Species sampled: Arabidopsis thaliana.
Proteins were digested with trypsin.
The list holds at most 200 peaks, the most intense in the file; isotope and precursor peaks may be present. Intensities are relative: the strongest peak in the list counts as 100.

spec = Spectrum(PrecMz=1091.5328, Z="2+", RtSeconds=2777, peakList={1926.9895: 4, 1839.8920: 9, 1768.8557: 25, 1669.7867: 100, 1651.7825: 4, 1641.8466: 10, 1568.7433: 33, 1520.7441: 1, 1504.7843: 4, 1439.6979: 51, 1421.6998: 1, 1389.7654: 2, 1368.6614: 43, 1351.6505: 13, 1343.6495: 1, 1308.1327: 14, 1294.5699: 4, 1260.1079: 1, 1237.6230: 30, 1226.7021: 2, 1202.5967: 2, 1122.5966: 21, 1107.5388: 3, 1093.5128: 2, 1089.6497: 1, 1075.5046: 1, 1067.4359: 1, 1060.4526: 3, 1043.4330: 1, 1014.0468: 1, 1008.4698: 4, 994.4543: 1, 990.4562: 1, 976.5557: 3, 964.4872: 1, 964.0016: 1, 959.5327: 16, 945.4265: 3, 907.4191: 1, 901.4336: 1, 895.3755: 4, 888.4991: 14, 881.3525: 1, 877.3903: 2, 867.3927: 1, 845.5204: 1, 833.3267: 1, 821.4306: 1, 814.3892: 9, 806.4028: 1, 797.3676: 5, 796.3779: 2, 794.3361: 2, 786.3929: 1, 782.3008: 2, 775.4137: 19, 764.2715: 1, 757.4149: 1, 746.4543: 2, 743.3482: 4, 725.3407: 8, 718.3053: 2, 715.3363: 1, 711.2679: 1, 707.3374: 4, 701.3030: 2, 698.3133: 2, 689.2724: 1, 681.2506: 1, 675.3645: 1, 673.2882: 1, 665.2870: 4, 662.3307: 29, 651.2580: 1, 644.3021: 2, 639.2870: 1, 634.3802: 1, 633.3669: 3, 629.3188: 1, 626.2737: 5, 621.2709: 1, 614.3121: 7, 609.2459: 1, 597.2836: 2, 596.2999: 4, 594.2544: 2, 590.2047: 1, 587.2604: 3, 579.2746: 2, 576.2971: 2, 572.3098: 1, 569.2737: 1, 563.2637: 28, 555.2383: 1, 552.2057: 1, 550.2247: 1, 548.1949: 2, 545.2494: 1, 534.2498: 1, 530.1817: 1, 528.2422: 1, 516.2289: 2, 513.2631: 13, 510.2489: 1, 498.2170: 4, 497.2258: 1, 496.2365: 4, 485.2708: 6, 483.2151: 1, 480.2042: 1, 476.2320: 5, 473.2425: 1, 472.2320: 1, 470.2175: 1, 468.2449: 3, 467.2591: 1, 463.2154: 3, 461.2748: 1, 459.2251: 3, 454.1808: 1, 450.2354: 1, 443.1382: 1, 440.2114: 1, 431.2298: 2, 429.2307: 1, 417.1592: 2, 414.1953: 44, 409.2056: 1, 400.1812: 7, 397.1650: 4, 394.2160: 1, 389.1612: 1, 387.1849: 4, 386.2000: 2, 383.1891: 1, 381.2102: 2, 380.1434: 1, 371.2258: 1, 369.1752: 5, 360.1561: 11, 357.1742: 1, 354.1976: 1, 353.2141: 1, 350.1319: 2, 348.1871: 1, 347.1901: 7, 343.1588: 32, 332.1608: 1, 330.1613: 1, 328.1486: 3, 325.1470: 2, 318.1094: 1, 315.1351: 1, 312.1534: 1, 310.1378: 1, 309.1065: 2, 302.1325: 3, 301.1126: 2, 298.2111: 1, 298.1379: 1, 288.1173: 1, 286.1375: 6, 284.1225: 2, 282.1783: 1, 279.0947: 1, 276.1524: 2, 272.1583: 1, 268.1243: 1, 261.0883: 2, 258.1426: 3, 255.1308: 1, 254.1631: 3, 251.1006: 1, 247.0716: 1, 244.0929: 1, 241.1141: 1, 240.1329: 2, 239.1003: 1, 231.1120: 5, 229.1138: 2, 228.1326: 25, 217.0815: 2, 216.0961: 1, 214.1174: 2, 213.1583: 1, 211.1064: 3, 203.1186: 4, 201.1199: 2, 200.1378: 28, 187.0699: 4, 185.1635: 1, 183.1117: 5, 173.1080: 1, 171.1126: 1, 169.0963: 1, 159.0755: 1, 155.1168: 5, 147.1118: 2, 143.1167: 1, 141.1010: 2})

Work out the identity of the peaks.
147.1118 y1+; 276.1524 y2+; 347.1901 y3+; 476.2320 y4+; 563.2637 y5+; 662.3307 y6+; 775.4137 y7+; 888.4991 y8+; 959.5327 y9+; 1122.5966 y10+; 1237.6230 y11+; 1368.6614 y12+; 1439.6979 y13+; 1568.7433 y14+; 1669.7867 y15+; 1768.8557 y16+; 1839.8920 y17+; 228.1326 b2+; 343.1588 b3+; 414.1953 b4+; 513.2631 b5+; 614.3121 b6+; 743.3482 b7+; 814.3892 b8+; 945.4265 b9+; 1060.4526 b10+; 258.1426 y2-H2O+; 330.1613 y3-NH3+; 545.2494 y5-H2O+; 1421.6998 y13-H2O+; 1651.7825 y15-H2O+; 211.1064 b2-NH3+; 325.1470 b3-H2O+; 397.1650 b4-NH3+; 496.2365 b5-NH3+; 596.2999 b6-H2O+; 597.2836 b6-NH3+; 725.3407 b7-H2O+; 796.3779 b8-H2O+; 797.3676 b8-NH3+; 1043.4330 b10-NH3+; 200.1378 a2+; 386.2000 a4+; 485.2708 a5+; 786.3929 a8+; 143.1167 int. AV-CO; 159.0755 int. DA-CO; 171.1126 int. AV; 183.1117 int. VT-H2O; 185.1635 int. IV-CO; 187.0699 int. DA; 201.1199 int. VT; 213.1583 int. IV; 217.0815 int. SE; 247.0716 int. MD; 251.1006 int. DY-CO; 272.1583 int. AVT; 279.0947 int. DY; 284.1225 int. TEA-H2O; 286.1375 int. DAV; 288.1173 int. SEA; 298.2111 int. ALI; 302.1325 int. TEA; 318.1094 int. AMD; 348.1871 int. YAL; 350.1319 int. DYA; 387.1849 int. DAVT; 417.1592 int. SEAE; 429.2307 int. IVSE; 461.2748 int. YALI; 463.2154 int. DYAL

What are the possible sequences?
NIDAVTEAMDYALIVSEAEK 99%

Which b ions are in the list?
b2, b3, b4, b5, b6, b7, b8, b9 and b10.

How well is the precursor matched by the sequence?
The error is 0.0 ppm, given a calculated m/z of 1091.5328.

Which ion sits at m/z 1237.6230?
The peak at m/z 1237.6230 comes from y11+, that is, the last 11 residues (DYALIVSEAEK), charge 1+.